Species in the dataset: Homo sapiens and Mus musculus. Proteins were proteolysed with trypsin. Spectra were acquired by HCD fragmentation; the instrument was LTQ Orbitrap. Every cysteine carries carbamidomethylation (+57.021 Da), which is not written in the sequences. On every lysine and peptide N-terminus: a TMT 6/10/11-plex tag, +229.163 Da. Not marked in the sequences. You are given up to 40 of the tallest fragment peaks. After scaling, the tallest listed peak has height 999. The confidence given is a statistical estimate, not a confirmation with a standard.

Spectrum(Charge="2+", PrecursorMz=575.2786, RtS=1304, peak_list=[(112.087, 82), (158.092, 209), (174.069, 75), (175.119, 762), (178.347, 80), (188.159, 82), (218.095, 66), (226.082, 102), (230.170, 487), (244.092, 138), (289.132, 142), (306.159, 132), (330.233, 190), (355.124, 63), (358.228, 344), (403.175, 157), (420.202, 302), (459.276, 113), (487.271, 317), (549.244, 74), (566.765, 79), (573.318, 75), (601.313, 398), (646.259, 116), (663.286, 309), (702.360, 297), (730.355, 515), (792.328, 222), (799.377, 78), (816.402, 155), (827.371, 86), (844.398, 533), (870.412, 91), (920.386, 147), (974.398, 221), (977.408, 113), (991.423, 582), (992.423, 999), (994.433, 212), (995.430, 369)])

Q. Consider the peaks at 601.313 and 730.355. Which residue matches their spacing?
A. A difference of 129.042 is observed; it matches glutamate (E), residue mass 129.043.

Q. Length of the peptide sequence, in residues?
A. It contains 7 residues.

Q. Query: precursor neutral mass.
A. 1148.543 Da, where the mass equals 2 times (m/z − 1.00728).

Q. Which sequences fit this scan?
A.
- QENENMR - very high

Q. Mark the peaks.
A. 175.119: y(1) | 306.159: y(2) | 420.202: y(3) | 549.244: y(4) | 663.286: y(5) | 792.328: y(6) | 358.228: b(1) | 487.271: b(2) | 601.313: b(3) | 730.355: b(4) | 844.398: b(5) | 158.092: y(1)-NH3 | 289.132: y(2)-NH3 | 403.175: y(3)-NH3 | 646.259: y(5)-NH3 | 827.371: b(5)-NH3 | 330.233: a(1) | 459.276: a(2) | 573.318: a(3) | 702.360: a(4) | 816.402: a(5) | 566.765: parent-NH3++ | 226.082: int. EN-H2O | 244.092: int. EN | 112.087: imm(R-NH3) | 230.170: whole tag

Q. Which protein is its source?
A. Disheveled-associated activator of morphogenesis 1 (DAAM1, Q9Y4D1, Homo sapiens), residues 988 to 994; number of other genes with the same peptide: 1.

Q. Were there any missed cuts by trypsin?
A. The peptide contains none.